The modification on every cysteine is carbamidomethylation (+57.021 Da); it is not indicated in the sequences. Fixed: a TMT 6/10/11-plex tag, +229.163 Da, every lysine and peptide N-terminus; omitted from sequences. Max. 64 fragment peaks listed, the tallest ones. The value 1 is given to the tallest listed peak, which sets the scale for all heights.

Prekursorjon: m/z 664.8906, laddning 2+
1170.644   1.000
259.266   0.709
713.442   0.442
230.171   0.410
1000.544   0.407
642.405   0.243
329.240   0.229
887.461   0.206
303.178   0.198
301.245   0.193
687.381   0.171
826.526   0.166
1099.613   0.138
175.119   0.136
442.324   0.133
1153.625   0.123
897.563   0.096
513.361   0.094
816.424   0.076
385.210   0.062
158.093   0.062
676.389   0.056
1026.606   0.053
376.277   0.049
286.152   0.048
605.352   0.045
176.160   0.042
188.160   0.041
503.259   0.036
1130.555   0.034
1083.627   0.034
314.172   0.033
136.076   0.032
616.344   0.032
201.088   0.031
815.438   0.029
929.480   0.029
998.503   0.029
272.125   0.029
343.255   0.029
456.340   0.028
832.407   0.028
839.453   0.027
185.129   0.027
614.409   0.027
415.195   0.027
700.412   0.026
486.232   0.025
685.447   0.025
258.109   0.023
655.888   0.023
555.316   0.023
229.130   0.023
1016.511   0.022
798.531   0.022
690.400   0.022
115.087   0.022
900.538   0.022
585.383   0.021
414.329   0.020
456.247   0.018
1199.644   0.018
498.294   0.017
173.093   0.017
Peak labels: y1-17 158.09; int. AE-28 173.09; y1 175.12; int. LA 185.13; int. AE 201.09; y2-17 229.13; cleaved tag 230.17; int. AEG 258.11; int. AEA 272.13; y3-17 286.15; a1 301.25; y3 303.18; int. LAE 314.17; b1 329.24; int. LAEA 385.21; a2 414.33; y4-17 415.20; b2 442.32; y5-17 486.23; y5 503.26; b3 513.36; a4 614.41; y6 616.34; b4 642.41; parent-18^2 655.89; a5 685.45; y7 687.38; b5 713.44; a6 798.53; y8 816.42; b6 826.53; y9 887.46; b7 897.56; y10 1000.54; b8 1026.61; b9 1083.63
Ranking:
- VLAEAIAEGAR (99%)
Modifications: only the fixed ones
Precursor mass error: +0.3 ppm
Intensity explained: 59%
Bonds covered: 10 of 10
Protein: Uncharacterized protein YhcB (yhcB, P54586)
Measured neutral mass: 1327.767 Da

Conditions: This sample is of Bacillus subtilis PY79 origin. Sample conditions: strain: PY79; material: mature spores; extract: high pH reversed-phase peptide fraction; fraction: 3. Digestion: trypsin. Data acquired on Orbitrap Fusion.